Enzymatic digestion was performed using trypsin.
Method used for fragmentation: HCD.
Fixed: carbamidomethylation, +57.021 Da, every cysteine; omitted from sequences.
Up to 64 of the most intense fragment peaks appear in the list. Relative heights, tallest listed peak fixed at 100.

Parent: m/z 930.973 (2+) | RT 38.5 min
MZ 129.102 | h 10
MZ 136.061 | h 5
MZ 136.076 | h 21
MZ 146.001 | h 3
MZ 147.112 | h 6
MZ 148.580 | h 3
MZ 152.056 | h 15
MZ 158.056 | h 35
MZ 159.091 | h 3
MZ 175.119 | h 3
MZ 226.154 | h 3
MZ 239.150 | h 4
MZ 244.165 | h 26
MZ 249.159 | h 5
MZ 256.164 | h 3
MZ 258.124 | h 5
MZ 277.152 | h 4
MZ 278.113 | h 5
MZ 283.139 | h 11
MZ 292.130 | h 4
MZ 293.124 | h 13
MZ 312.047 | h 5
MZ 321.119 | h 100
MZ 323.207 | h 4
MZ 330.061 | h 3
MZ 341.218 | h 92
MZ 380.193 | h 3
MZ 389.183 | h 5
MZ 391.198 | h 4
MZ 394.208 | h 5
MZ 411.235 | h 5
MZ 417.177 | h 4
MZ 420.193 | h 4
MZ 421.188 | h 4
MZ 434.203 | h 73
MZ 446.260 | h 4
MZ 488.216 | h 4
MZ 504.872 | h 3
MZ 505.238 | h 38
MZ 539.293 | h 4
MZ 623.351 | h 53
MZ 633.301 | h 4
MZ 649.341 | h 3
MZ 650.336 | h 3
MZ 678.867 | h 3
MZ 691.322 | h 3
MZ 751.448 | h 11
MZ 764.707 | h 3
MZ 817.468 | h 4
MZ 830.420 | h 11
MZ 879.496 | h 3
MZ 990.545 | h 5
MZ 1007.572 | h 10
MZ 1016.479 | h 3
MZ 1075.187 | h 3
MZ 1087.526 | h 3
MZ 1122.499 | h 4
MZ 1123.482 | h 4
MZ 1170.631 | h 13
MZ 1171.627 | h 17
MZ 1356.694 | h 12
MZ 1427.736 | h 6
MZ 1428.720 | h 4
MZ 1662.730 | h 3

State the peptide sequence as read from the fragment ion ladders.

A precursor at m/z 930.973 with charge 2+ means a neutral mass of 1859.931 Da.

The y ladder begins at 19.018 (water plus a proton) and is read from the C-terminus:
y1 147.112: +128.094 = K
y2 244.165: +97.053 = P
y3 341.218: +97.053 = P
y? 623.351: +282.133 = residues not identified by this step
y? 751.448: +128.097 = K
y? 879.496: +128.048 = Q
y? 1007.572: +128.076 = Q
y? 1170.631: +163.059 = Y
y? 1356.694: +186.063 = W
y? 1427.736: +71.042 = A
What remains between the final y ion and the whole peptide (MH+)? 433.20 = residues not identified by this step

Stepping through the b ions from the N-terminus, beginning from a proton (1.007):
b1 158.056: +157.049 = N with the terminal +43.01
b2 321.119: +163.063 = Y
b3 434.203: +113.084 = L/I
b4 505.238: +71.035 = A
b5 691.322: +186.084 = W

What the steps support is [+43.0058]-NYLAWYQQK<gap 282.133>PPK; they leave the rest open. Read L as L or I.

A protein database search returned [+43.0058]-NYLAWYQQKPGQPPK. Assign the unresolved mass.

PGQ weighs 282.133, for the gap of 282.133.
The peptide's calculated mass is 1859.932 Da.

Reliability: very strong, 99%
Peak labels:
y(1) +K	147.112
y(2) +P	244.165
y(3) +P	341.218
y(6) +PGQ	623.351
y(7) +K	751.448
y(8) +Q	879.496
y(9) +Q	1007.572
y(10) +Y	1170.631
y(11) +W	1356.694
y(11)^2+	678.867
y(12) +A	1427.736
b(1) +[+43.0058]-N	158.056
b(2) +Y	321.119
b(3) +L	434.203
b(4) +A	505.238
b(5) +W	691.322
y(1)-H2O	129.102
y(2)-H2O	226.154
y(3)-H2O	323.207
y(9)-NH3	990.545
b(3)-NH3	417.177
b(4)-NH3	488.216
a(2)	293.124
int YL-CO	249.159
int AW	258.124
int YL	277.152
int PGQ	283.139
int YQ	292.130
int PGQP	380.193
int QKPG	411.235
int AWY	421.188
imm(Y)	136.076
imm(W)	159.091
y(10) 13C	1171.627